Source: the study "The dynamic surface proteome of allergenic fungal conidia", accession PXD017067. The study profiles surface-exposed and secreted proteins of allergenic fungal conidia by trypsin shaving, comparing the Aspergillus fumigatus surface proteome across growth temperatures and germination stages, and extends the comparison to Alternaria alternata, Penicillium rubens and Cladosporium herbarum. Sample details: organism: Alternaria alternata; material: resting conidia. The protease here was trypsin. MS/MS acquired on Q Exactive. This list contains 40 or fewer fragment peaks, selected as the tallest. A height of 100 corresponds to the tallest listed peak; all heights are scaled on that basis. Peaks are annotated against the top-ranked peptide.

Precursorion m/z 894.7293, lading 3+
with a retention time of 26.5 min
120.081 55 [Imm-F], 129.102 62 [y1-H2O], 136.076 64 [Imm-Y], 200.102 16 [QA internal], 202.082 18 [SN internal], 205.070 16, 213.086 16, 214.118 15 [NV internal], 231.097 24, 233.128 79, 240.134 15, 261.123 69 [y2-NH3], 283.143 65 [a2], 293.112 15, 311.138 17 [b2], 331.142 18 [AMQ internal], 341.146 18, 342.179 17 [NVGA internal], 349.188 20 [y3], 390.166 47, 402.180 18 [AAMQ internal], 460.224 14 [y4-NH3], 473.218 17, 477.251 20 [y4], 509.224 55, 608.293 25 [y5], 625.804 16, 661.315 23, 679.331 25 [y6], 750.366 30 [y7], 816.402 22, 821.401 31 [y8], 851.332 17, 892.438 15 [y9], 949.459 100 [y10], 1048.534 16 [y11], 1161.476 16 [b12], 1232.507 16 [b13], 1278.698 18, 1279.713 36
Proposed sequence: FYGGGGHGGNEQASSNNVGAAAAMQAMK (0.90)
Calculated monoisotopic mass: 2681.1711 Da | Error: -1.9 ppm | Bonds covered: 12 of 27 | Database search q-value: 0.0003 | Measured neutral mass: 2681.166 Da | Order taken from the database: F1-Y2, G3-Q12, S14-N17, A26-K28